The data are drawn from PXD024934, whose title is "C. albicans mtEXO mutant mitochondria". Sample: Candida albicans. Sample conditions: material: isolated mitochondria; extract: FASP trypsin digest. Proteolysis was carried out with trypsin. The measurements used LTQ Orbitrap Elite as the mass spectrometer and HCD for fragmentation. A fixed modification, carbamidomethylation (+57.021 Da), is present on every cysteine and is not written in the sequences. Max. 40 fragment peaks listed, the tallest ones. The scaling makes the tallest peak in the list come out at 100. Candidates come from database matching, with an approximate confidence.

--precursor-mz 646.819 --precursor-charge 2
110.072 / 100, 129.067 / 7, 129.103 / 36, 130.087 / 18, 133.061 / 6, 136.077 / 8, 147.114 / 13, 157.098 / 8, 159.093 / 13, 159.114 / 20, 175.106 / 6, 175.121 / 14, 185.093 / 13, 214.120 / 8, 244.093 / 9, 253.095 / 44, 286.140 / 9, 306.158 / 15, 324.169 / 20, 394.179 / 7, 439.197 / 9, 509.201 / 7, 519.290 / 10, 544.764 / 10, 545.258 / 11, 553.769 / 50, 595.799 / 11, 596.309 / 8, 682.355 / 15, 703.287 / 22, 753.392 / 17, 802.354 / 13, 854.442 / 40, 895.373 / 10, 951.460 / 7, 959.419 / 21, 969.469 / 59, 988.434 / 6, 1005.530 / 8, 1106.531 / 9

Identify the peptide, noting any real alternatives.
SVHDTAYTGVSR (confidence 0.99)

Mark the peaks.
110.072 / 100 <imm H>, 129.067 / 7 <unassigned>, 129.103 / 36 <internal-GV-CO>, 130.087 / 18 <unassigned>, 133.061 / 6 <unassigned>, 136.077 / 8 <imm Y>, 147.114 / 13 <unassigned>, 157.098 / 8 <internal-GV>, 159.093 / 13 <unassigned>, 159.114 / 20 <a2>, 175.106 / 6 <unassigned>, 175.121 / 14 <y1>, 185.093 / 13 <unassigned>, 214.120 / 8 <unassigned>, 244.093 / 9 <unassigned>, 253.095 / 44 <internal-HD>, 286.140 / 9 <unassigned>, 306.158 / 15 <b3-H2O>, 324.169 / 20 <b3>, 394.179 / 7 <unassigned>, 439.197 / 9 <b4>, 509.201 / 7 <unassigned>, 519.290 / 10 <y5>, 544.764 / 10 <y10-H2O^2+>, 545.258 / 11 <y10-NH3^2+>, 553.769 / 50 <y10^2+>, 595.799 / 11 <unassigned>, 596.309 / 8 <unassigned>, 682.355 / 15 <y6>, 703.287 / 22 <unassigned>, 753.392 / 17 <y7>, 802.354 / 13 <unassigned>, 854.442 / 40 <y8>, 895.373 / 10 <unassigned>, 951.460 / 7 <y9-H2O>, 959.419 / 21 <unassigned>, 969.469 / 59 <y9>, 988.434 / 6 <unassigned>, 1005.530 / 8 <unassigned>, 1106.531 / 9 <y10>
Apparently also in the isolation window: TTTWVGHDCSK (2+), giving 147.114 [y1], 394.179 [y3], 703.287 [y6], 802.354 [y7], 988.434 [y8]